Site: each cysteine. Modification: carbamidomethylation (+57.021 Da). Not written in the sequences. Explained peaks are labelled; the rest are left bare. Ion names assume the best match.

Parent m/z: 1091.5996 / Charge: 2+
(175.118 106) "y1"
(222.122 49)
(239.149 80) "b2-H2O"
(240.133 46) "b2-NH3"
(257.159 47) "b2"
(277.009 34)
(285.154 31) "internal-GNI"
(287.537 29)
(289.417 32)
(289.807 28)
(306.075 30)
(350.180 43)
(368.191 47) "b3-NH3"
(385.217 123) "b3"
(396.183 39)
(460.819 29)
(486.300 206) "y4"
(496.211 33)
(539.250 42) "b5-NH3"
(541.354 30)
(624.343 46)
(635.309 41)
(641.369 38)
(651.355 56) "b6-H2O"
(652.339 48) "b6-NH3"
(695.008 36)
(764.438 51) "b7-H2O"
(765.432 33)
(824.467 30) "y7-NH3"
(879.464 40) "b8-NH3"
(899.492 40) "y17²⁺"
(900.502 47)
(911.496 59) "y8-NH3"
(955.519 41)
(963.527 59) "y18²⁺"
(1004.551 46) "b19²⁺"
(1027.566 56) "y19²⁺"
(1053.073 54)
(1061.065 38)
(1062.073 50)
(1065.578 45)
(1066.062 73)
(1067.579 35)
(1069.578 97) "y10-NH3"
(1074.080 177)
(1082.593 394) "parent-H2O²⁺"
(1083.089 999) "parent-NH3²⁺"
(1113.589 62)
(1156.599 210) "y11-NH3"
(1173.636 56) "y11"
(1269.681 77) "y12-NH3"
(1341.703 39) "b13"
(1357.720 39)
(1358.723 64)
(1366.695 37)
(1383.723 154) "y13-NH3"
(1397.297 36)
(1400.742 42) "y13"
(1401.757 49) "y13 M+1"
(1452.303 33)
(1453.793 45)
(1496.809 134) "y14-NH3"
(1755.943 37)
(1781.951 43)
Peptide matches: {"QKQGNIINISSASAQRPLTR": 0.90}
Elemental formula: C91H160N32O30
Calculated monoisotopic mass: 2181.1978 Da
Intensity explained: 69%
Bonds covered: 8 of 19
Protein match: Short-chain dehydrogenase/reductase SDR (Fjoh_4190, A5FC70)
Residues: 142-161
Protein's organism: Flavobacterium johnsoniae
Measured neutral mass: 2181.185 Da

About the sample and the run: Sample organism: Flavobacterium johnsoniae UW101. Conditions of this sample: strain: UW101; material: soluble fraction; extract: SDS-PAGE gel bands, trypsin digest. Proteolysis was carried out with trypsin. The instrument used was Orbitrap Fusion Lumos.